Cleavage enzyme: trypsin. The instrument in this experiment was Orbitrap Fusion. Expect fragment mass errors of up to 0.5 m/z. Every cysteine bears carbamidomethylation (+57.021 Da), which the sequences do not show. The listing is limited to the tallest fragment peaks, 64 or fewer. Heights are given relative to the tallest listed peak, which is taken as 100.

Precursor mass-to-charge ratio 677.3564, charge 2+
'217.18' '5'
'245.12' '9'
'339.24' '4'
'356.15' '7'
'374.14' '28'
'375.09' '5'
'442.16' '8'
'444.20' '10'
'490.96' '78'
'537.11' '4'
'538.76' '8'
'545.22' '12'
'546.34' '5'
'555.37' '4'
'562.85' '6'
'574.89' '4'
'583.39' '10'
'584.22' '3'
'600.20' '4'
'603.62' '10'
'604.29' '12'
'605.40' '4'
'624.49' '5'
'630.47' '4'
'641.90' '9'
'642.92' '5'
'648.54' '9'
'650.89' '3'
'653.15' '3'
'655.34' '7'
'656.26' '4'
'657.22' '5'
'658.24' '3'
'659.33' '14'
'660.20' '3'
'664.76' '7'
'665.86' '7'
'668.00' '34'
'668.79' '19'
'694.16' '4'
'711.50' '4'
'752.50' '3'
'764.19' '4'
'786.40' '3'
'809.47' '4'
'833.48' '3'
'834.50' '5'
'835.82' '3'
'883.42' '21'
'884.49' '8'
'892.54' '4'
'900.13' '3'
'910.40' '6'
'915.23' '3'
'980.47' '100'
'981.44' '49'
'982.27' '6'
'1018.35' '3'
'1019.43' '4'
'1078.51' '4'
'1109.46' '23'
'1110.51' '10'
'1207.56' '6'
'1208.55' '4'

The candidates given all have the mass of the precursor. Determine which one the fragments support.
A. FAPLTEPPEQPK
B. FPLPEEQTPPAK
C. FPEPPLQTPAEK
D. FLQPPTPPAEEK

Answer: C

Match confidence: 99%
Ions assigned: [(217.18, "a2"), (245.12, "b2"), (356.15, "b3-18"), (374.14, "b3"), (375.09, "b3 13C"), (442.16, "y8^2+"), (444.20, "y4"), (490.96, "y9^2+"), (545.22, "y5"), (546.34, "y5 13C"), (555.37, "y10^2+"), (604.29, "y11^2+"), (655.34, "y6-18"), (668.00, "precursor-18^2+"), (786.40, "y7"), (809.47, "b7"), (883.42, "y8"), (884.49, "y8 13C"), (892.54, "b8-18"), (910.40, "b8"), (980.47, "y9"), (981.44, "y9 13C"), (1078.51, "b10"), (1109.46, "y10"), (1110.51, "y10 13C"), (1207.56, "b11"), (1208.55, "b11 13C")]